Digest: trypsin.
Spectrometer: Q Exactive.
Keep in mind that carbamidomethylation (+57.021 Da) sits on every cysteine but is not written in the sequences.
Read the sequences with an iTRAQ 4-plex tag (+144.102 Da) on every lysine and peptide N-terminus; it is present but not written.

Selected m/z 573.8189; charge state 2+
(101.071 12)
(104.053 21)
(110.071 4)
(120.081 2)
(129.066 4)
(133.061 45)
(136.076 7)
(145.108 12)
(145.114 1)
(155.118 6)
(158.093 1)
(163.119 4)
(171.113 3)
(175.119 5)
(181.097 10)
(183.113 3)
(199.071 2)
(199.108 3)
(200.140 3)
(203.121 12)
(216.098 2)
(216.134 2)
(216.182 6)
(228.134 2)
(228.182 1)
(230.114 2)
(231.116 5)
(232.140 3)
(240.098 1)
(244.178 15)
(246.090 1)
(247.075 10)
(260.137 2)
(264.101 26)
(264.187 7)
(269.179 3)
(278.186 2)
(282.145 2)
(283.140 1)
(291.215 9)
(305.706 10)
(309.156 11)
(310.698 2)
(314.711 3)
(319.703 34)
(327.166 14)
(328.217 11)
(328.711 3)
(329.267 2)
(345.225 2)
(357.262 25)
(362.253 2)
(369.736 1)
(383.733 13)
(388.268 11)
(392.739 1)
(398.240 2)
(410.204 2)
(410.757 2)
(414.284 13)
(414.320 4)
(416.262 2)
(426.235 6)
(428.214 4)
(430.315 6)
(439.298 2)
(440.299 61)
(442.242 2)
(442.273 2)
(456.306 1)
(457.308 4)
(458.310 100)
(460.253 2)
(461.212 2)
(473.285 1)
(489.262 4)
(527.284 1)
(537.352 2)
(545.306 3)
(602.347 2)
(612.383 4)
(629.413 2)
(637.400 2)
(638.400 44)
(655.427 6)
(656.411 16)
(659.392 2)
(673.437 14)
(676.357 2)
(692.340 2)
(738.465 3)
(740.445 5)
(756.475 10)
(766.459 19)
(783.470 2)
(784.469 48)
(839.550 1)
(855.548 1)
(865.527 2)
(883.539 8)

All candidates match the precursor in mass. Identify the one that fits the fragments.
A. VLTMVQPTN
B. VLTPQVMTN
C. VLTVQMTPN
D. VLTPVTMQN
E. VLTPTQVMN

Option E.

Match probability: 99%
Annotated peaks:
101.071  imm. Q
104.053  imm. M
133.061  y1
145.108  intact tag
171.113  int TP-CO
181.097  int TP-H2O
199.108  int TP
200.140  int QV-CO
203.121  int VM-CO
216.182  a1
228.134  int QV
230.114  int TQ
231.116  int VM
244.178  b1
246.090  y2-H2O
247.075  y2-NH3
264.101  y2
309.156  int PTQ-H2O
327.166  int PTQ
329.267  a2
357.262  b2
426.235  int PTQV
428.214  int TPTQ
430.315  a3
440.299  b3-H2O
458.310  b3
537.352  b4-H2O
638.400  b5-H2O
656.411  b5
756.475  a6
766.459  b6-H2O
784.469  b6
855.548  a7
865.527  b7-H2O
883.539  b7